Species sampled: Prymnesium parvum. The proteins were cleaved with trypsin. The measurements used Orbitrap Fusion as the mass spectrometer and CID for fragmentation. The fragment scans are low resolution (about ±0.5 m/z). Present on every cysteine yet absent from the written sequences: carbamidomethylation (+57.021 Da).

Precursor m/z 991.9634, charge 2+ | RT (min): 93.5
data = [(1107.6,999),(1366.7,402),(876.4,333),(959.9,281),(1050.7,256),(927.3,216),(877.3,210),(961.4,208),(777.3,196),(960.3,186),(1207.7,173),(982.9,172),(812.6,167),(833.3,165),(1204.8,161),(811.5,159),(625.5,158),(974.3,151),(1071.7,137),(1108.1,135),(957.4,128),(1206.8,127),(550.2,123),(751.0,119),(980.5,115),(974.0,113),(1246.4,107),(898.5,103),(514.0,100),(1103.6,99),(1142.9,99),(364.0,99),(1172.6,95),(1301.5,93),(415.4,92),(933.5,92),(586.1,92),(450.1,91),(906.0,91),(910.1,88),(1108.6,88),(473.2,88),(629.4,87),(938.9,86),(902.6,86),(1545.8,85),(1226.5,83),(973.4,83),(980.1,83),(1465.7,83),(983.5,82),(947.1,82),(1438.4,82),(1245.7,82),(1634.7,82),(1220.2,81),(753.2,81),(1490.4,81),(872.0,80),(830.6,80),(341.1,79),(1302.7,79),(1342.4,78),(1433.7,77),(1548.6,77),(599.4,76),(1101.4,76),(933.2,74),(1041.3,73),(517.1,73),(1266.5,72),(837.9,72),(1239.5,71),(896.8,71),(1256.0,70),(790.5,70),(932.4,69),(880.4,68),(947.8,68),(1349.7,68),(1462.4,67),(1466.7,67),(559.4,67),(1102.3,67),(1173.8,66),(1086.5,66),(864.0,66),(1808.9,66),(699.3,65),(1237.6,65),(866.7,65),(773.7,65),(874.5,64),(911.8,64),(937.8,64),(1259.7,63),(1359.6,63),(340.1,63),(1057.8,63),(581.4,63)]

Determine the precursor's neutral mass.
Evaluating 2 × (m/z − 1.00728) gives 1981.912 Da.

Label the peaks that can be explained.
ion	m/z
y5	625.5
y7	811.5
y10	1050.7
y11	1107.6
y12	1206.8
y13	1366.7
y14	1465.7
b7	777.3
b8	876.4
b9	933.5
b11	1101.4
b12	1172.6
b13	1259.7
b18	1808.9
y13-NH3	1349.7
b6-H2O	599.4
precursor-H2O²⁺	982.9
b8 isotope	877.3
b11 isotope	1102.3
y14 isotope	1466.7

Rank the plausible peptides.
MADEAVCVGPAASVSSYLR
Estimated probability: 0.99

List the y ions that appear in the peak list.
y5, y7, y10, y11, y12, y13 and y14.